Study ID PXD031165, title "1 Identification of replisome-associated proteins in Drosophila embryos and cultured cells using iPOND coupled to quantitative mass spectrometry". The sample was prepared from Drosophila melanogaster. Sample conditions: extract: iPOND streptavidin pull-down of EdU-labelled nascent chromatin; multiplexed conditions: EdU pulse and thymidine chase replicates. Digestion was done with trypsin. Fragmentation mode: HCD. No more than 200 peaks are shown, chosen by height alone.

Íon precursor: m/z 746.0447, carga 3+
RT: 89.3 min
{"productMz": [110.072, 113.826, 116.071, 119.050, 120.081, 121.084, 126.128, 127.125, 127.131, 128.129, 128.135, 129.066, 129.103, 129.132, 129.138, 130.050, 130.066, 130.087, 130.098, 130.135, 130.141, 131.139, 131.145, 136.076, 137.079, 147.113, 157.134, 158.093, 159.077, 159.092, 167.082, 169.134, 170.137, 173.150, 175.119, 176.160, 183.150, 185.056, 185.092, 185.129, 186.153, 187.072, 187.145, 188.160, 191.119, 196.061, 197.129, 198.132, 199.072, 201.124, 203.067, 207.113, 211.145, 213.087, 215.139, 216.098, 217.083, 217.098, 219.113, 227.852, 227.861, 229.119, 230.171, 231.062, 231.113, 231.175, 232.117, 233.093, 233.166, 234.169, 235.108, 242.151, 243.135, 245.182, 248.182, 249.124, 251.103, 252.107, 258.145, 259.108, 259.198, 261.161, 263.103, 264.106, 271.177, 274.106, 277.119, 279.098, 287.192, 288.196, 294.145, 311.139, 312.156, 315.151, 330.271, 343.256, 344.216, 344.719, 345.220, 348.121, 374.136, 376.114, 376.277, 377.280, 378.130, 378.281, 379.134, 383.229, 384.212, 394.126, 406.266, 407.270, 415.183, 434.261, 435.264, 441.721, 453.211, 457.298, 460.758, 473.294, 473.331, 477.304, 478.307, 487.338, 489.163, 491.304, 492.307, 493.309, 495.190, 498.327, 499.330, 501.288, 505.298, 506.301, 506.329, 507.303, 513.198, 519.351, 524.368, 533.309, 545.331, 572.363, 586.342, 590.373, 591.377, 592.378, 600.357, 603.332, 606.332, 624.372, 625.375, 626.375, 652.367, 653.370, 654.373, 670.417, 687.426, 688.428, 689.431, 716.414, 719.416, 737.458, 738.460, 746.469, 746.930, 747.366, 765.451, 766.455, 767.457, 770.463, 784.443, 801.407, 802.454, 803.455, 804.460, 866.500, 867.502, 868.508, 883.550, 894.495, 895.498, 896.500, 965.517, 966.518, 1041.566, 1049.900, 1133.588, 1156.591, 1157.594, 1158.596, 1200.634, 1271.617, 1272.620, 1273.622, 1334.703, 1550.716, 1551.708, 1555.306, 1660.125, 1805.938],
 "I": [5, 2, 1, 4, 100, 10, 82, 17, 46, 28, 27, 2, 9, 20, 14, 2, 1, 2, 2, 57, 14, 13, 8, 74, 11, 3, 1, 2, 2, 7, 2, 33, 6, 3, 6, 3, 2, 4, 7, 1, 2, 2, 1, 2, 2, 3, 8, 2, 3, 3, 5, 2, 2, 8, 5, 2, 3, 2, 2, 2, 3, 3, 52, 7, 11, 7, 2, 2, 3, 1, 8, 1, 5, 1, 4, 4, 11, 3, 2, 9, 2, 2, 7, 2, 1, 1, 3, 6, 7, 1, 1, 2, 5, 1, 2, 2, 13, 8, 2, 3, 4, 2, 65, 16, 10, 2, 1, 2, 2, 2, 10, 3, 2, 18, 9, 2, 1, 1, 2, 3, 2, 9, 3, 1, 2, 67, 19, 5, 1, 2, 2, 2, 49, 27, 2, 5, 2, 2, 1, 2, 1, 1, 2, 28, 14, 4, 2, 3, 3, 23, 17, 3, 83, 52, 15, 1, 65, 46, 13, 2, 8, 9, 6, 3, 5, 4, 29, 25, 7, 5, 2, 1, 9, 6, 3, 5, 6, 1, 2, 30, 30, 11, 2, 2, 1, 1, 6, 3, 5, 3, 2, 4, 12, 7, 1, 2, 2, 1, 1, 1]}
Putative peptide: [+229.1629]-GFAFIEFDDYDPVDK[+229.1629] - 99%
Matched intensity: 86%; Backbone bonds with an ion: 14 of 14; Source protein: Heterogeneous nuclear ribonucleoprotein 87F (Hrb87F, P48810); Observed mass: 2235.112 Da
Ion assignments: 120.081 [immonium F] | 121.084 [immonium F 13C] | 126.128 [reporter] | 127.125 [reporter] | 127.131 [reporter] | 128.129 [reporter] | 128.135 [reporter] | 129.132 [reporter] | 129.138 [reporter] | 130.135 [reporter] | 130.141 [reporter] | 131.139 [reporter] | 131.145 [reporter] | 136.076 [immonium Y] | 137.079 [immonium Y 13C] | 169.134 [int. PV-CO] | 170.137 [int. PV-CO 13C] | 185.092 [int. DP-CO] | 191.119 [int. FA-CO] | 197.129 [int. PV] | 198.132 [int. PV 13C] | 203.067 [int. DD-CO] | 213.087 [int. DP] | 215.139 [int. IE-CO] | 219.113 [int. FA] | 230.171 [cleaved tag] | 231.062 [int. DD] | 231.175 [cleaved tag 13C] | 233.166 [int. FI-CO] | 235.108 [int. FD-CO] | 243.135 [int. IE] | 249.124 [int. EF-CO] | 251.103 [int. DY-CO] | 252.107 [int. DY-CO 13C] | 259.108 [int. EF-H2O] | 259.198 [a1] | 261.161 [int. FI] | 263.103 [int. FD] | 264.106 [int. FD 13C] | 277.119 [int. EF] | 279.098 [int. DY] | 287.192 [b1] | 288.196 [b1 13C] | 312.156 [int. DPV] | 344.216 [y4^2] | 344.719 [y4^2 13C] | 345.220 [y4^2 13C2] | 376.277 [y1] | 377.280 [y1 13C] | 378.130 [int. FDD] | 378.281 [y1 13C2] | 379.134 [int. FDD 13C] | 394.126 [int. DDY] | 406.266 [a2] | 407.270 [a2 13C] | 434.261 [b2] | 435.264 [b2 13C] | 473.294 [y2-H2O] | 477.304 [a3] | 478.307 [a3 13C] | 491.304 [y2] | 492.307 [y2 13C] | 493.309 [y2 13C2] | 505.298 [b3] | 506.301 [b3 13C] | 507.303 [b3 13C2] | 572.363 [y3-H2O] | 590.373 [y3] | 591.377 [y3 13C] | 592.378 [y3 13C2] | 624.372 [a4] | 625.375 [a4 13C] | 626.375 [a4 13C2] | 652.367 [b4] | 653.370 [b4 13C] | 654.373 [b4 13C2] | 687.426 [y4] | 688.428 [y4 13C] | 689.431 [y4 13C2] | 737.458 [a5] | 738.460 [a5 13C] | 765.451 [b5] | 766.455 [b5 13C] | 767.457 [b5 13C2] | 784.443 [y5-H2O] | 802.454 [y5] | 803.455 [y5 13C] | 804.460 [y5 13C2] | 866.500 [a6] | 894.495 [b6] | 895.498 [b6 13C] | 896.500 [b6 13C2] | 965.517 [y6] | 966.518 [y6 13C] | 1041.566 [b7] | 1156.591 [b8] | 1271.617 [b9]